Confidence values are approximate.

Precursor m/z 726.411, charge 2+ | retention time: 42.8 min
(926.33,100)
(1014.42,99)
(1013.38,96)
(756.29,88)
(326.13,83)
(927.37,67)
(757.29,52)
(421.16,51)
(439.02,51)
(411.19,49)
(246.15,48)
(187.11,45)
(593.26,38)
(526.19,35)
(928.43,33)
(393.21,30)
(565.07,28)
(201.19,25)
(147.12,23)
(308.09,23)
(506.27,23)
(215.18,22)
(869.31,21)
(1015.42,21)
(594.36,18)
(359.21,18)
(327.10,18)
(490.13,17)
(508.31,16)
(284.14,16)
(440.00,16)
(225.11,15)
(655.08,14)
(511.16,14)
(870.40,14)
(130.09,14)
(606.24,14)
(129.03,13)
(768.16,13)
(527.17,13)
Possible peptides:
- [Gln->pyro-Glu]-QLTLSGIYSFIVK [almost certain]
PTMs: cyclisation to pyroglutamate on the N-terminus; Chemical formula: C70H110N14O19; Intensity explained: 73%; Cleavages seen: 11 of 12; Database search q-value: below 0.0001; Source protein: Forkhead box K, isoform N (FoxK, M9PF47); Position in protein: 473-485; Residues the ladder does not order: Q1-L2
Interpreted peaks:
(926.33,100) y8
(1014.42,99) unassigned
(1013.38,96) y9
(756.29,88) y6
(326.13,83) b3
(927.37,67) y8 iso1
(757.29,52) y6 iso1
(421.16,51) b4-H2O
(439.02,51) b4
(411.19,49) a4
(246.15,48) y2
(187.11,45) unassigned
(593.26,38) y5
(526.19,35) b5
(928.43,33) unassigned
(393.21,30) unassigned
(565.07,28) b6-H2O
(201.19,25) unassigned
(147.12,23) y1
(308.09,23) b3-H2O
(506.27,23) y4
(215.18,22) unassigned
(869.31,21) y7
(1015.42,21) unassigned
(594.36,18) y5 iso1
(359.21,18) y3
(327.10,18) unassigned
(490.13,17) unassigned
(508.31,16) b5-H2O
(284.14,16) unassigned
(440.00,16) b4 iso1
(225.11,15) b2
(655.08,14) unassigned
(511.16,14) unassigned
(870.40,14) y7 iso1
(130.09,14) y1-NH3
(606.24,14) unassigned
(129.03,13) y1-H2O
(768.16,13) unassigned
(527.17,13) b5 iso1

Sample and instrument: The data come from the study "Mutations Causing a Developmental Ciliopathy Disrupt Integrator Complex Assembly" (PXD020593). Species in the dataset: Drosophila melanogaster and Homo sapiens. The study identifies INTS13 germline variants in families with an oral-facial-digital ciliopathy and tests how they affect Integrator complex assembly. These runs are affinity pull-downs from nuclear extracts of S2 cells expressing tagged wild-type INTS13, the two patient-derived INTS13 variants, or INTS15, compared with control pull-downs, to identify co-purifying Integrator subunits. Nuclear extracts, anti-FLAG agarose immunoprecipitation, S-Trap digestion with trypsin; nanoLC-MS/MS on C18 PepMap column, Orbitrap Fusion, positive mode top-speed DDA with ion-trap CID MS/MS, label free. Conditions of this sample: strain: S2. Proteins were digested with trypsin. Instrument | Orbitrap Fusion. Fragment tolerance: 0.5 m/z.